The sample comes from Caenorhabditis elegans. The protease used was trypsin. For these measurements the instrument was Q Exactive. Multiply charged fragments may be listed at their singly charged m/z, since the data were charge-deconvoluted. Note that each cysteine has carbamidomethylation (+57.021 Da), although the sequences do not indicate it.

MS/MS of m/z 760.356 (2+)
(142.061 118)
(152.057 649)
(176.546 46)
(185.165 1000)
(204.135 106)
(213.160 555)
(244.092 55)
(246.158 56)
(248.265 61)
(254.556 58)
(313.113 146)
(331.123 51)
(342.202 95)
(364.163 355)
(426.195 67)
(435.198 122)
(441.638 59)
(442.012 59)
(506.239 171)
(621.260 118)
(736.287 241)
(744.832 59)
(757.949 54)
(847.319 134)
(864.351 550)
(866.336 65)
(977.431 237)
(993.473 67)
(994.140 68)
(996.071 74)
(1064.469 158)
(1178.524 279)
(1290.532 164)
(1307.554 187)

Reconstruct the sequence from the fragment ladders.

The neutral mass is 1518.697 Da for the 2+ precursor at m/z 760.356.

Starting from water plus a proton (19.018), the y series reads from the C-terminus:
y2 204.135: +185.117 = perhaps G + K (order unknown)
y3 364.163: +160.028 = C(+57.02)
y4 435.198: +71.035 = A
y5 506.239: +71.041 = A
y6 621.260: +115.021 = D
y7 736.287: +115.027 = D
y8 864.351: +128.064 = Q
y9 977.431: +113.080 = L/I
y10 1064.469: +87.038 = S
y11 1178.524: +114.055 = N
y12 1307.554: +129.030 = E
Beyond the last y ion, up to the whole peptide (MH+): 212.15 = perhaps L/I + V (order unknown)

b series (read from the N-terminus; start 1.007, a proton):
b2 213.160: +212.153 = perhaps L/I + V (order unknown)
b3 342.202: +129.042 = E

Combined: [212.153 Da]ENSLQDDAAC[185.117 Da]. These steps give only the mass of each gap. Mass does not tell L from I, so L stands for either.

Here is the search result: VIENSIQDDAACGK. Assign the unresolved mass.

212.153 = VI (calculated 212.152)
185.117 = GK (calculated 185.116)
The whole peptide comes to 1518.698 Da, against 1518.697 measured.

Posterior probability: 0.99
Assigned peaks:
- a2+, 185.17
- y2+, 204.14
- b2+, 213.16
- EN internal, 244.09
- ENS-H2O internal, 313.11
- ENS internal, 331.12
- b3+, 342.20
- y3+, 364.16
- y4+, 435.20
- y5+, 506.24
- y6+, 621.26
- y7+, 736.29
- y8-NH3+, 847.32
- y8+, 864.35
- y9+, 977.43
- y10+, 1064.47
- y11+, 1178.52
- y12-NH3+, 1290.53
- y12+, 1307.55